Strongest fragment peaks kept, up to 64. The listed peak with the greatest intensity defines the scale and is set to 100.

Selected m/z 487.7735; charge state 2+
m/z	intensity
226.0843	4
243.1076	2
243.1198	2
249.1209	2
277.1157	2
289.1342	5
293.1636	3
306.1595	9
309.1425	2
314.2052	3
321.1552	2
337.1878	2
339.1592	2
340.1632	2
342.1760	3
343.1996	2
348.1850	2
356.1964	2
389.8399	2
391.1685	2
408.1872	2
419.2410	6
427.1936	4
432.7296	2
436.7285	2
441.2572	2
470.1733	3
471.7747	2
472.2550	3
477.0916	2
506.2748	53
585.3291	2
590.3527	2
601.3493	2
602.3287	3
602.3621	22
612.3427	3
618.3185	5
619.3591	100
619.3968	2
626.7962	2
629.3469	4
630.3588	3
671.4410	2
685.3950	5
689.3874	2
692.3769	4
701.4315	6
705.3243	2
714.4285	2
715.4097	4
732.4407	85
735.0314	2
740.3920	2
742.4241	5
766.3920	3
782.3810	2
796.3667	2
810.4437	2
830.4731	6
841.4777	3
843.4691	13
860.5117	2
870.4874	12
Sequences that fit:
1) NQIISIMR 0.99
PTMs: none; Elemental formula: C41H75N13O12S; Calculated monoisotopic mass: 973.5379 Da; Mass error: -5.6 ppm; Bonds covered: 6 of 7; Residues the ladder does not order: M7-R8
Labelled peaks: b2-17 (226.0843) | b2 (243.1076) | y2-17 (289.1342) | y2 (306.1595) | int. IIS (314.2052) | b3 (356.1964) | y3 (419.2410) | y4 (506.2748) | y5-18 (601.3493) | y5-17 (602.3287) | y5 (619.3591) | y6-18 (714.4285) | y6-17 (715.4097) | y6 (732.4407) | y7-17 (843.4691) | y7 (860.5117)

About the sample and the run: This sample is of Schizosaccharomyces pombe 927 origin. Experimental condition: material: mitochondria; extract: anti-cMyc immunoprecipitate. Enzyme: trypsin. Tandem mass spectra were obtained on timsTOF Pro.